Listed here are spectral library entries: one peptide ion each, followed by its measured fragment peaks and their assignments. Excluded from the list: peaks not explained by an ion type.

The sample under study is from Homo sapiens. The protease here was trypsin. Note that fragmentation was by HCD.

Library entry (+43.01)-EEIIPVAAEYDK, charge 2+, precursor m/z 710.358
302.098;100 <b2>
892.443;91 <y8>
173.056;83 <b1>
415.183;33 <b3>
696.322;20 <y6>
387.188;18 <a3>
268.166;17 <internal-PVA>
468.246;17 <internal-PVAAE>
339.203;14 <internal-PVAA>
425.203;13 <y3>
1005.526;13 <y9>
145.061;13 <a1>
197.129;13 <internal-PV>
625.282;12 <y5>
169.134;11 <internal-PV-CO>
102.055;9 <E immonium>
262.140;9 <y2>
272.124;8 <internal-AAE>
147.113;7 <y1>
554.246;7 <y4>
795.387;6 <y7>
215.139;6 <internal-EI-CO>
136.076;5 <Y immonium>
631.309;5 <internal-PVAAEY>
129.102;4 <y1-H2O>
130.086;4 <y1-NH3>
143.082;4 <internal-AA>
243.133;3 <internal-EI>
284.089;3 <b2-H2O>
536.237;3 <y4-H2O>
310.212;3 <internal-IPV>
Certainty: 99%

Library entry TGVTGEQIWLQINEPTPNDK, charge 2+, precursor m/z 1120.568
473.236;100 <y4>
671.336;74 <y6>
914.424;33 <y8>
1454.726;28 <y12>
416.177;23 <internal-TGEQ>
1268.649;21 <y11>
1027.504;20 <y9>
1155.571;19 <y10>
288.119;16 <internal-TGE>
673.314;16 <b7>
1138.545;14 <y10-NH3>
359.193;13 <b4>
786.400;13 <b8>
545.257;13 <b6>
327.130;13 <internal-PND>
782.371;12 <y7-H2O>
655.306;12 <b7-H2O>
258.144;12 <b3>
653.326;11 <y6-H2O>
258.109;10 <internal-EQ>
527.247;10 <b6-H2O>
315.130;10 <internal-GEQ>
341.183;10 <b4-H2O>
159.077;10 <b2>
456.208;9 <y4-NH3>
897.392;9 <y8-NH3>
517.262;9 <a6>
800.379;8 <y7>
262.139;7 <y2>
525.230;7 <internal-PTPND>
398.203;7 <b5-H2O>
242.150;6 <internal-QI>
428.233;6 <internal-QIW>
574.286;6 <y5>
455.226;6 <y4-H2O>
541.315;6 <internal-QIWL>
768.394;6 <b8-H2O>
270.108;5 <internal-TGE-H2O>
187.072;5 <internal-GE>
1085.568;5 <b10>
Certainty: 99%